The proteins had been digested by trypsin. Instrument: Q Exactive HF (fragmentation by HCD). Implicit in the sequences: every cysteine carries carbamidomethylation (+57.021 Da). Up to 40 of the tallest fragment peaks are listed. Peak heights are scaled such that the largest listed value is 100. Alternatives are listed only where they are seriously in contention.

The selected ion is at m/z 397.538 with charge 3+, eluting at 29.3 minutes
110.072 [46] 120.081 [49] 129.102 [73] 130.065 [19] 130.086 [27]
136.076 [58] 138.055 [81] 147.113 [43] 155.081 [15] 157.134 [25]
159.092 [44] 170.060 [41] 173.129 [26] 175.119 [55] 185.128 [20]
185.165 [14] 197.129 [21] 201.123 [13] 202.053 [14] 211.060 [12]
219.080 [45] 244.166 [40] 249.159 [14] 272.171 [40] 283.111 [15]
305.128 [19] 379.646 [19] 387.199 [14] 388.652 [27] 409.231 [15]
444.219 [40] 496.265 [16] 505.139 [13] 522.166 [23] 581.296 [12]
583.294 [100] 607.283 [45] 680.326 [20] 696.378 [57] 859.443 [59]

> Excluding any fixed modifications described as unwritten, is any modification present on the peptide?
Yes, the following: oxidation on M3.

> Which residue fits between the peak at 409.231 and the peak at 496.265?
Observed difference: 87.034. Matching residue: serine (S). Residue mass: 87.032.

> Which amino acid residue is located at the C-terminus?
R, that is, arginine.

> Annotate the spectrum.
175.119 [y1 +R]; 272.171 [y2 +P]; 409.231 [y3 +H]; 496.265 [y4 +S]; 583.294 [y5 +S]; 696.378 [y6 +L]; 859.443 [y7 +Y]; 185.128 [b2 +IA]; 157.134 [a2]; 110.072 [immonium H]; 136.076 [immonium Y]

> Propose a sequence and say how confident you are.
IAM(+15.99)YLSSHPR
Chance of being right: 0.99
Competing matches: n/a

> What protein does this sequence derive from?
Cystathionine beta-lyase, chloroplastic (At3g57050, P53780, Arabidopsis thaliana), residues 342 to 351; number of other genes with the same peptide: 4.

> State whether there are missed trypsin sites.
Zero missed sites.

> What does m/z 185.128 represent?
That's b2 at m/z 185.128, in other words the first 2 residues (IA), charge 1+.